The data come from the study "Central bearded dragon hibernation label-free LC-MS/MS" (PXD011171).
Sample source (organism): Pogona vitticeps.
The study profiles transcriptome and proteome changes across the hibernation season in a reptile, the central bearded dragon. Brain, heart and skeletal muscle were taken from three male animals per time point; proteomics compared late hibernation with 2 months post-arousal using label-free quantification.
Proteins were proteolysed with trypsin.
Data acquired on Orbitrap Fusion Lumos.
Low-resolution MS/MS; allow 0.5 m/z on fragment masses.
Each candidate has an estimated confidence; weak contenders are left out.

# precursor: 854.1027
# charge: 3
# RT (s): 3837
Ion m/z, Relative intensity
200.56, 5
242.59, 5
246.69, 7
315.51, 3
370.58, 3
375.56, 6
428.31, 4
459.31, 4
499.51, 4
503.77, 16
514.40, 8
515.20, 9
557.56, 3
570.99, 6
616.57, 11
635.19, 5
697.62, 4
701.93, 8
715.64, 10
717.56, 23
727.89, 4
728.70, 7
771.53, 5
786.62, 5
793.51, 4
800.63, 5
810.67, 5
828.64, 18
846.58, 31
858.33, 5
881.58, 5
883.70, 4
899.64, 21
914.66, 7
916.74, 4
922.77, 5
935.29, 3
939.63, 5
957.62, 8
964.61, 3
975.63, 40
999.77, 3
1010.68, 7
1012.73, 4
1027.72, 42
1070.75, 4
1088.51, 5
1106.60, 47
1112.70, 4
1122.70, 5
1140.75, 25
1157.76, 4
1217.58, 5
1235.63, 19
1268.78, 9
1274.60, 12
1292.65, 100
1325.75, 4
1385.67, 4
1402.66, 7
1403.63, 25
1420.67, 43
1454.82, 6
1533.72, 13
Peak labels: y5 (616.57) | y6 +T (717.56) | y7 +E (846.58) | y8 +E (975.63) | y9 +M (1106.60) | y10 +E (1235.63) | y11 +G (1292.65) | y12 +Q (1420.67) | y13 +I (1533.72) | b4 (499.51) | b6 +TD (715.64) | b7 +I (828.64) | b8 +A (899.64) | b9 +Q (1027.72) | b9²⁺ (514.40) | b10 +I (1140.75) | b10²⁺ (570.99) | b11 +Q (1268.78) | b11²⁺ (635.19) | b12 +G (1325.75) | b13 +E (1454.82) | b14²⁺ +M (793.51) | b16²⁺ +EE (922.77) | y8-H2O (957.62) | y10-H2O (1217.58) | y11-H2O (1274.60) | y12-NH3 (1403.63) | y12-H2O²⁺ (701.93) | b7-H2O (810.67) | b8-H2O (881.58) | b9-NH3 (1010.68) | b10-H2O (1122.70) | a7 (800.63)
Call: KKLETDIAQIQGEMEETIQEAR [0.99]
PTMs: none; Molecular formula: C107H182N30O40S; Theoretical neutral mass: 2559.2850 Da; Intensity explained: 79%; Backbone bonds with an ion: 13 of 21; Order taken from the database: K1-E4, T5-D6, I18-R22